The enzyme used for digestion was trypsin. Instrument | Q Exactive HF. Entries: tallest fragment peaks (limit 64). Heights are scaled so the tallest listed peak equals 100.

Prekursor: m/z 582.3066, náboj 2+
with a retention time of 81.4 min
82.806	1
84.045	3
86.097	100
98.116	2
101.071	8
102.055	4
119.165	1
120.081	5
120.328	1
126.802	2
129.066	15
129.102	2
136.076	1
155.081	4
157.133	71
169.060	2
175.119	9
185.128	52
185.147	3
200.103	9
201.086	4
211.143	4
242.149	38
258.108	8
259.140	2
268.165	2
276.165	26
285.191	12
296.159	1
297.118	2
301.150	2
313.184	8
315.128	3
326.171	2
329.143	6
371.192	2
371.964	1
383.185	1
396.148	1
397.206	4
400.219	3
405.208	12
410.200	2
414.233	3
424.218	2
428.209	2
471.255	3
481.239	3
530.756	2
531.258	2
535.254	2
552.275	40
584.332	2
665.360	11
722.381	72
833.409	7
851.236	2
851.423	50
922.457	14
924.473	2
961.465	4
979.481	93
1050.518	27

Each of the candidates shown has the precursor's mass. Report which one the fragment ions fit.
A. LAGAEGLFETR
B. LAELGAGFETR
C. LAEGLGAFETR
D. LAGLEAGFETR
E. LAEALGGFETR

(A)
b and y ions matched: 13 for A, 7 for B, 9 for C, 9 for D and 7 for E.

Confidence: 99%
Peak annotations:
175.119 y1
276.165 y2
405.208 y3
552.275 y4
665.360 y5
722.381 y6
851.423 y7
922.457 y8
979.481 y9
1050.518 y10
185.128 b2
242.149 b3
313.184 b4
259.140 y2-17
535.254 y4-17
833.409 y7-18
961.465 y9-18
424.218 b5-18
481.239 b6-18
157.133 a2
285.191 a4
101.071 int. AG-28
129.066 int. AG
200.103 int. AGA
201.086 int. AE
258.108 int. GAE
315.128 int. GAEG
329.143 int. AGAE
371.192 int. AEGL
84.045 immonium E-18
86.097 immonium L/I
102.055 immonium E
120.081 immonium F